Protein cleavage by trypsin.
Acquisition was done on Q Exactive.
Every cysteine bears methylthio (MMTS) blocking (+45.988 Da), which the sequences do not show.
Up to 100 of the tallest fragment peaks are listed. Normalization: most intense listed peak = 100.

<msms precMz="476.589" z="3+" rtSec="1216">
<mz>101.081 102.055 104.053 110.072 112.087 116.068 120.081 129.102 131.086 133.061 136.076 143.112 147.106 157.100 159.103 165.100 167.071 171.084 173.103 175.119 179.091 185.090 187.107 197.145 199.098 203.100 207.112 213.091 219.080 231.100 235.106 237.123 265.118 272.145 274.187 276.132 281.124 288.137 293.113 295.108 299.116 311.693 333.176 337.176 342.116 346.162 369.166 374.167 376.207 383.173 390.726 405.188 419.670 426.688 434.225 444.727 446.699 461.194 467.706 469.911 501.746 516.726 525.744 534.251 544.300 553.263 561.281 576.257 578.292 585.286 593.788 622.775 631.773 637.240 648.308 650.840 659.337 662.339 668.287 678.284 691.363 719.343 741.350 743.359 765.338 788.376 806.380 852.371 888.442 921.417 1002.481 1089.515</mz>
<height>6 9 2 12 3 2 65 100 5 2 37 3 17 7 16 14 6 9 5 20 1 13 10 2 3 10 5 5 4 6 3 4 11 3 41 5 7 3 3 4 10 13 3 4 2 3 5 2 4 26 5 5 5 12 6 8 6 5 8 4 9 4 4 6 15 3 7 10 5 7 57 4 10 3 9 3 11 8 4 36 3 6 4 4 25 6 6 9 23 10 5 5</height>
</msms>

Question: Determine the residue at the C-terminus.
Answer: Arginine (R)

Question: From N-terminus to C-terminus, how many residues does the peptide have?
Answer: It has 12 residues.

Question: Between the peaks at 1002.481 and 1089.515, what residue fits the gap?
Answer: Between the peaks lies a gap of 87.034, matching serine (S), for which the residue mass is 87.032.

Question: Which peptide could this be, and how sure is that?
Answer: {"IKPSNPEKETER": "secure"}

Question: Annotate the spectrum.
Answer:
175.119  y1 +R
534.251  y4 +ETE
888.442  y7 +PEK
444.727  y7++
1002.481  y8 +N
501.746  y8++
1089.515  y9 +S
593.788  y10++ +P
102.055  imm E
112.087  imm R-NH3